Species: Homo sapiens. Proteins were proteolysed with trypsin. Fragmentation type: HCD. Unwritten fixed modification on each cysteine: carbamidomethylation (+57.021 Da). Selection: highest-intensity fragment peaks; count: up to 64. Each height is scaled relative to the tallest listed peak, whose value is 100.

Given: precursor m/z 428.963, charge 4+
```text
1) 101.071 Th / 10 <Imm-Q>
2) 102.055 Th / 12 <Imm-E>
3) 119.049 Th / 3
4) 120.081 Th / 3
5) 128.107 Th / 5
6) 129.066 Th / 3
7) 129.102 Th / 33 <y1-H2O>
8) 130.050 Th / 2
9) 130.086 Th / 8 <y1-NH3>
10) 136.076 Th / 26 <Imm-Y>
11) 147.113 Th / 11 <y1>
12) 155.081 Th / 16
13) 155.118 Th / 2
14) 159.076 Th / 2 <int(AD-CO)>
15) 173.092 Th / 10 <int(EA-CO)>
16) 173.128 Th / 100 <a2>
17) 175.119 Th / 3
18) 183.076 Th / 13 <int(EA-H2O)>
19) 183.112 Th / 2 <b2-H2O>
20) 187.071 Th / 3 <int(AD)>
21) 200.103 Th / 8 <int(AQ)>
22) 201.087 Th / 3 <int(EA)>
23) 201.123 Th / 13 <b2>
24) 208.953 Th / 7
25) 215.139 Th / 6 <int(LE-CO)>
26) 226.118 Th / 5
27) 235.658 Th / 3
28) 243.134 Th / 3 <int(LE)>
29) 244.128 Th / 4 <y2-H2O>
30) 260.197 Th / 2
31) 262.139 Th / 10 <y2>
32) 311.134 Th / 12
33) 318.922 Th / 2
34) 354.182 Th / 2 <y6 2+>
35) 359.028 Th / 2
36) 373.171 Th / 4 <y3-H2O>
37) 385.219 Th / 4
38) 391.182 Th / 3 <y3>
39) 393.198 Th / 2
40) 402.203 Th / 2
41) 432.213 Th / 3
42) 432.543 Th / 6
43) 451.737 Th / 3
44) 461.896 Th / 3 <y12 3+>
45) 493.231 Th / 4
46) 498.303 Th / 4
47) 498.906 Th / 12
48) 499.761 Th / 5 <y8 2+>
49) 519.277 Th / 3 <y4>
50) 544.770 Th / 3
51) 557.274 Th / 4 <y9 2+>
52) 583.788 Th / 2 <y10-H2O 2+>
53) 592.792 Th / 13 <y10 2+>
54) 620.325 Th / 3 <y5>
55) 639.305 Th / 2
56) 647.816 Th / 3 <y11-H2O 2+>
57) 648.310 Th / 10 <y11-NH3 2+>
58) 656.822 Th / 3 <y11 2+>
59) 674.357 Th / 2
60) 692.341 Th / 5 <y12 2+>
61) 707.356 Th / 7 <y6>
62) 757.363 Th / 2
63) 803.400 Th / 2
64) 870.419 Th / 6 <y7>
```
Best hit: SLEAQADKYSTKEDK 99%
PTMs: none; Matched intensity: 75%; Backbone bonds with an ion: 13 of 14
Likely also present: VRELEGEVENEQKR, 4+, precursor 429.47. Ions: y1 175.119, b3 385.219, b4 498.303, y5 674.357, y6 803.400